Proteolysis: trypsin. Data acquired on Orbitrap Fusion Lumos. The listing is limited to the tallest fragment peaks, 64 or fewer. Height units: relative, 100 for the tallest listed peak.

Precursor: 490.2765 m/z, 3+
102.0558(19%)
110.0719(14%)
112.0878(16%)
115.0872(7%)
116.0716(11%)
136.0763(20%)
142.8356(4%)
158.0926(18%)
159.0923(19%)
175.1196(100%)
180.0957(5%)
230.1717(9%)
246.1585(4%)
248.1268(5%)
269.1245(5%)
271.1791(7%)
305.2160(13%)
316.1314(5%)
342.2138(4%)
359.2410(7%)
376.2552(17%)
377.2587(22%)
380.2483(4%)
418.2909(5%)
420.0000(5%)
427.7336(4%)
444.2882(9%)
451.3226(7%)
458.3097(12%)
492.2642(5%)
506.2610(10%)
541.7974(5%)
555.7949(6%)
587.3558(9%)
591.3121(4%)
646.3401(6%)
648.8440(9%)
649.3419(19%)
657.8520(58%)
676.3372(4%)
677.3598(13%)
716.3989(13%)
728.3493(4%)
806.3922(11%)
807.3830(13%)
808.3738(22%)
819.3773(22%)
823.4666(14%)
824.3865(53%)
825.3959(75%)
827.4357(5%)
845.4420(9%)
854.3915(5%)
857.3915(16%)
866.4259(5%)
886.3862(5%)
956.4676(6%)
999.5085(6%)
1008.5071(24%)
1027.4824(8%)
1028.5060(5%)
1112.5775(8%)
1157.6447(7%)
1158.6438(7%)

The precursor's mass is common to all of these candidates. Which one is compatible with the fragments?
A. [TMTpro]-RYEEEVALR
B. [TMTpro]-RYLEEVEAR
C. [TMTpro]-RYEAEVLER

(A)
Count the b and y ions that match: 10 for A, 4 for B and 4 for C.

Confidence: firm, 99%
Peaks accounted for:
* 175.1196 = y1
* 359.2410 = y3
* 458.3097 = y4
* 587.3558 = y5
* 716.3989 = y6
* 845.4420 = y7
* 1008.5071 = y8
* 506.2610 = b5^2
* 555.7949 = b6^2
* 591.3121 = b7^2
* 158.0926 = y1-17
* 271.1791 = y2-17
* 342.2138 = y3-17
* 827.4357 = y7-18
* 102.0558 = E immonium
* 112.0878 = R-17 immonium
* 136.0763 = Y immonium
* 305.2160 = tag ion